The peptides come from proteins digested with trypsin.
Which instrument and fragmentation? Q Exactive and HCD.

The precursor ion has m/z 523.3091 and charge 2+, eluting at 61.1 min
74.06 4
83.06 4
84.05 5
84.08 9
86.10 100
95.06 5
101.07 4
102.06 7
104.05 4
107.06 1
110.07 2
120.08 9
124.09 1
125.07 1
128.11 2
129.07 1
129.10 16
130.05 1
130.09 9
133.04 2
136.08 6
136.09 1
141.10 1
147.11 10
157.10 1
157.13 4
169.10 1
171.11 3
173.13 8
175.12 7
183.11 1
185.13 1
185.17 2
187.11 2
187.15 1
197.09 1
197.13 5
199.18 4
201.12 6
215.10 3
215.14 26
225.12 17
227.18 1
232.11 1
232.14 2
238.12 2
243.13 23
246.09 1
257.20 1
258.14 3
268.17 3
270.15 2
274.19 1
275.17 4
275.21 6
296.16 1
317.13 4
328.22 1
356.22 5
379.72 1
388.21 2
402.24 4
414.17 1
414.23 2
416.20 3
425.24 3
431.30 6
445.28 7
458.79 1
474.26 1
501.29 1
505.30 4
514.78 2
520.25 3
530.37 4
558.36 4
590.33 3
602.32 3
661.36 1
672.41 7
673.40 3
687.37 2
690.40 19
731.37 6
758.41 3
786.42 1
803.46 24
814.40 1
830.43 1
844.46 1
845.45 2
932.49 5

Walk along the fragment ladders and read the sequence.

Precursor record: m/z 523.3091 | charge 2+ | neutral mass 1044.604 Da.

y ladder from the C-terminus, baseline water + proton = 19.018:
y1 147.11: +128.09 = K
y2 275.21: +128.10 = K
y ion 431.30: +156.09 = a gap that fits R, or G + V (order open)
y ion 530.37: +99.07 = V
y ion 690.40: +160.03 = C(+57.02)
Intact peptide (MH+) less the final y ion: 355.21 = a gap, not read here

The b ladder begins at 1.007 (a proton) and is read from the N-terminus:
b1 130.05: +129.04 = maybe E
b2 243.13: +113.08 = L/I
b3 356.22: +113.09 = L/I

Reading, N- to C-terminus: <gap 129.04>LLC(cam)V<gap 156.09>KK (unresolved stretches are given as masses). Leu and Ile weigh the same, so both are written L.

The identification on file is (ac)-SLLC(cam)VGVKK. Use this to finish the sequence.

(ac)-S weighs 129.043, for the gap of 129.04.
GV weighs 156.090, for the gap of 156.09.
Its calculated mass is 1044.600 Da, and the precursor gives 1044.604.

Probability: 99%
Assigned peaks:
y1	147.11
y2	275.21
y4	431.30
y5	530.37
y6	690.40
y7++	402.24
y8++	458.79
b1	130.05
b2	243.13
b3	356.22
y1-H2O	129.10
y1-NH3	130.09
y2-H2O	257.20
b2-H2O	225.12
a1	102.06
a2	215.14
a3	328.22
internal VG	157.10
internal LL-CO	199.18
internal LL	227.18
internal C(cam)VG	317.13
internal C(cam)VGV	416.20
immonium K-NH3	84.08
immonium L/I	86.10
immonium C(cam)	133.04